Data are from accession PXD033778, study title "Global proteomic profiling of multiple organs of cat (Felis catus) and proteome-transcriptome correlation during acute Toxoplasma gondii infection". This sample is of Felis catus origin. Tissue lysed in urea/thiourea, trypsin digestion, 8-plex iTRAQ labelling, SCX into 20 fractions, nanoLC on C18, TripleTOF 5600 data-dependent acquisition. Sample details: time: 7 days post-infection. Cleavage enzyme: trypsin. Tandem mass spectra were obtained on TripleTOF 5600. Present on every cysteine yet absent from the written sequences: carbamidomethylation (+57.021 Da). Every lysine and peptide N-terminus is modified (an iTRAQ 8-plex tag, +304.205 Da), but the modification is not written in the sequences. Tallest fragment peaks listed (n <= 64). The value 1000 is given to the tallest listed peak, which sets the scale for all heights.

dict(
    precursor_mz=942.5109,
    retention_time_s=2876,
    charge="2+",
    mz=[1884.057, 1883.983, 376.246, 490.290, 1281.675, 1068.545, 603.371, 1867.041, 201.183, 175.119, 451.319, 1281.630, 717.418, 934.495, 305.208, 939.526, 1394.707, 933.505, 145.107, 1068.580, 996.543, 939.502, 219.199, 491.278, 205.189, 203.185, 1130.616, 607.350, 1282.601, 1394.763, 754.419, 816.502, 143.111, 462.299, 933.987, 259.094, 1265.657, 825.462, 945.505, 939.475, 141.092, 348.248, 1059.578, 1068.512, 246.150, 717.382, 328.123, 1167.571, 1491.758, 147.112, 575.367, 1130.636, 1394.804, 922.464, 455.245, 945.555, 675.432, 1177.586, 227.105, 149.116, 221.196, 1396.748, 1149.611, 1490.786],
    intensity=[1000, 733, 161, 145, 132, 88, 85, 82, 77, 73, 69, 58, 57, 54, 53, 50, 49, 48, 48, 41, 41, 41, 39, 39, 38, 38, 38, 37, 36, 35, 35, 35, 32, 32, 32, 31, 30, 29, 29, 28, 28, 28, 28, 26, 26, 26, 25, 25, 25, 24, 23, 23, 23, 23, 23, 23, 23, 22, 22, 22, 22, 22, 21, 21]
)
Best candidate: ANINVENAFFTLAR
Estimated confidence: 0.99
Lower-ranked matches: none
Calculated mass: 1883.0208 Da; Backbone bonds with an ion: 10 of 13; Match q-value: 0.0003; From protein: small monomeric GTPase (RAB8A, A0ABI7YYP9); Neutral mass: 1883.007 Da; Residues whose order the peaks leave open: F10-A13
Peaks accounted for:
y1 +R 175.119
y5 607.350
y6 +F 754.419
y7 +A 825.462
y8 +N 939.502
y9 +E 1068.545
y11 +NV 1281.675
y12 +I 1394.763
b1 +A 376.246
b2 +N 490.290
b3 +I 603.371
b4 +N 717.418
b5 +V 816.502
b7 +EN 1059.578
b8 +A 1130.616
y8-NH3 922.464
y10-H2O 1149.611
y13-H2O 1490.786
y13-NH3 1491.758
a1 348.248
a2 462.299
parent-H2O^2+ 933.505
parent-NH3^2+ 933.987
parent-NH3^2+ M+1 934.495